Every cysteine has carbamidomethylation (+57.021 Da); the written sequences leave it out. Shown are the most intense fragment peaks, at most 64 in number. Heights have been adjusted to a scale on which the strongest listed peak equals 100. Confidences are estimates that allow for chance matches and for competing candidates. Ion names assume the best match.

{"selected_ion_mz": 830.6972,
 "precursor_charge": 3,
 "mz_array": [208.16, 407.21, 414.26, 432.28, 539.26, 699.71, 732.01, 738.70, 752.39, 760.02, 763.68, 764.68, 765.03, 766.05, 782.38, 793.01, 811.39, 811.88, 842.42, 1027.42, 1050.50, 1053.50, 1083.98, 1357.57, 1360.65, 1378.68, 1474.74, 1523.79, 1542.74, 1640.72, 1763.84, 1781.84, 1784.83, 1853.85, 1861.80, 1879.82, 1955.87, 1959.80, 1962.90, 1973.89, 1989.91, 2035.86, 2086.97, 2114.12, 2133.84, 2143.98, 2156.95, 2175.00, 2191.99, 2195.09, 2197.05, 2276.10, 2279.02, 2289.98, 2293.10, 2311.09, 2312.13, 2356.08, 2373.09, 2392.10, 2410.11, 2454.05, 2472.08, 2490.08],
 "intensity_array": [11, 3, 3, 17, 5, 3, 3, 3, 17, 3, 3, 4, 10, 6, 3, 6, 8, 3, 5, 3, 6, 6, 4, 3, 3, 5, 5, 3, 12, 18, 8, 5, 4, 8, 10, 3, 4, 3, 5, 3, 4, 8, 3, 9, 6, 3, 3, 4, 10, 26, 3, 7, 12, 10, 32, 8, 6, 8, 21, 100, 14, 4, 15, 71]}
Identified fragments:
208.16	y2 +GK[+4.0251]
752.39	y7
1378.68	y12
811.39	y15^2 +GGE
1784.83	y16 +Y
2289.98	y21
793.01	y22^3 +S
539.26	b6
1523.79	y15-98
1853.85	y17-98
2191.99	y21-98
2279.02	y22-98
1360.65	b14-98
1640.72	b16-98
2490.08	precursor
Candidates, best first: {"LSGGSHS[+79.9663]YGGESPR[+6.0201]LS[+79.9663]PCSSIGK[+4.0251]": 0.55, "LSGGSHS[+79.9663]YGGES[+79.9663]PR[+6.0201]LSPCSSIGK[+4.0251]": 0.15}
Precursor neutral mass: 2489.070 Da

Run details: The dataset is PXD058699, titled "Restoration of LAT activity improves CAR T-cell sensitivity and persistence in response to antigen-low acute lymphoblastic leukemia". Source species: Homo sapiens. Proteins were subjected to digestion with trypsin. Spectrometer: Q Exactive HF-X. Multiply charged fragments may be listed at their singly charged m/z, since the data were charge-deconvoluted.